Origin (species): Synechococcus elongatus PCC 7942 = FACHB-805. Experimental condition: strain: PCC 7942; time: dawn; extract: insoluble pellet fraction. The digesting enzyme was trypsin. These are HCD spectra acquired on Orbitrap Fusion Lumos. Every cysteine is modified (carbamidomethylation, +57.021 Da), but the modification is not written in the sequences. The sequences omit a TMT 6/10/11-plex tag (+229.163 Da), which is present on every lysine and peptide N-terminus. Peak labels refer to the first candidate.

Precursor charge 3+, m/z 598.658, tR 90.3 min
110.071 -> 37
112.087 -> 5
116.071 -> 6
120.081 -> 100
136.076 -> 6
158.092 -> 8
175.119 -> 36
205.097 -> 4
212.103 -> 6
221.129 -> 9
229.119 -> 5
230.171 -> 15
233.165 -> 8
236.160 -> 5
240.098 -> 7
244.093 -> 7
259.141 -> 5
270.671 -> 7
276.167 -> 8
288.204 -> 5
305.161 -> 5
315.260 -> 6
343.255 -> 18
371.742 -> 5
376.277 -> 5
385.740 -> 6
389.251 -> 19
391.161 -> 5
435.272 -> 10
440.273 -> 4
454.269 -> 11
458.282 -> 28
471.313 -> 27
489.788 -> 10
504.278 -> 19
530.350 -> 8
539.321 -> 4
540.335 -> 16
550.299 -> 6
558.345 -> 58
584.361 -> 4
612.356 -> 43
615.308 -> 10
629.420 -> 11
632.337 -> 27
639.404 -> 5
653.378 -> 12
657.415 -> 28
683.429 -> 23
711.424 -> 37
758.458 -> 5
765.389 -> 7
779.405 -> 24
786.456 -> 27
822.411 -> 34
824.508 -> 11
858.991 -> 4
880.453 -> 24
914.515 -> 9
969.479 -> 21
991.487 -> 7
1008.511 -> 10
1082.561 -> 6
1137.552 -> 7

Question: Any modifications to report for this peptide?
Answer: No.

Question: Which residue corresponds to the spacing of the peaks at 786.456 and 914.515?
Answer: Subtraction gives 128.059, which matches the residue mass of glutamine (Q) (128.059).

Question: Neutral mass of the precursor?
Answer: Using (m/z − 1.00728) × 3, the mass is 1792.952 Da.

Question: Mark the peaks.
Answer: 120.081 = imm F; 558.345 = b3; 175.119 = y1; 657.415 = b4; 786.456 = b5; 632.337 = y5; 471.313 = b2; 779.405 = y6; 880.453 = y7; 504.278 = y4; 389.251 = y3; 343.255 = b1; 540.335 = b3-18; 230.171 = cleaved tag; 629.420 = a4; 1008.511 = y8; 615.308 = y5-17; 914.515 = b6; 530.350 = a3; 158.092 = y1-17; 276.167 = y2; 991.487 = y8-17; 244.093 = int QD; 1137.552 = y9; 315.260 = a1; 259.141 = y2-17; 758.458 = a5; 391.161 = int FQD; 112.087 = imm R-17; 229.119 = int VE; 639.404 = b4-18

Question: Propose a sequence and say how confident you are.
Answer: {"LQSVEQTFQDLTR": "almost certain, 99%"}

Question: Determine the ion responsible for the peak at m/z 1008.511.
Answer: The ion y8 gives the peak at m/z 1008.511; it corresponds to the last 8 residues (QTFQDLTR), charge 1+.

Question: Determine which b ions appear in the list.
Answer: b1, b2, b3, b4, b5 and b6.

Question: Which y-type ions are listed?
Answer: y1, y2, y3, y4, y5, y6, y7, y8 and y9.